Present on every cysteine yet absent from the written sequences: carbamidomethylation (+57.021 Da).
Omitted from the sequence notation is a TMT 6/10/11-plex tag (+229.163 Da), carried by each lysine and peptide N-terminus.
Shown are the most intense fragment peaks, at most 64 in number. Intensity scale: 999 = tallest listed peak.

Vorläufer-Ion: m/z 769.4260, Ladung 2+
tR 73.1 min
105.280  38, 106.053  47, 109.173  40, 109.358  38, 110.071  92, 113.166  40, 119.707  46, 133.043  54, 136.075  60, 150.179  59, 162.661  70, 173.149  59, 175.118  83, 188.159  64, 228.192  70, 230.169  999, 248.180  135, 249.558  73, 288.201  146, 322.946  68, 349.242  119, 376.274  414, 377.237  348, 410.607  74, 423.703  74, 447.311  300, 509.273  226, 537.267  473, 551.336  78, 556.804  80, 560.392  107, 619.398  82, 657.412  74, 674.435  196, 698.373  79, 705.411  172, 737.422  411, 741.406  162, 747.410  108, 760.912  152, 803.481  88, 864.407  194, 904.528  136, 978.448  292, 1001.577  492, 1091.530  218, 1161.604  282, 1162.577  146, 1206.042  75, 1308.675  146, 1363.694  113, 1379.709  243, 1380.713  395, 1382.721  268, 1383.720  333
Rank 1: FCPTENIAK
Confidence in the match: near certain
PTMs: only the fixed ones
Elemental formula: C63[13C]8H114N14[15N]2O19S
Explained intensity: 56%
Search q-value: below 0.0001
From protein: Alpha-MPP (PMPCA, A0ABI8A4T2)
Residues: 226-234
Taxon: Felis catus
Precursor neutral mass: 1536.837 Da
Assignments: 133.043 imm. C(cam), 230.169 cleaved tag, 349.242 a1, 376.274 y1, 377.237 b1, 447.311 y2, 509.273 a2, 537.267 b2, 560.392 y3, 657.412 y4-NH3, 674.435 y4, 760.912 p-NH3++, 803.481 y5, 864.407 b5, 904.528 y6, 978.448 b6, 1001.577 y7, 1091.530 b7, 1161.604 y8, 1162.577 b8

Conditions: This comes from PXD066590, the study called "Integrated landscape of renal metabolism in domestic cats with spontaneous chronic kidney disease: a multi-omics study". Taxonomy: Felis catus. The sample: material: kidney cortex. Protease for the digest: trypsin. The measurements were made on Orbitrap Fusion Lumos.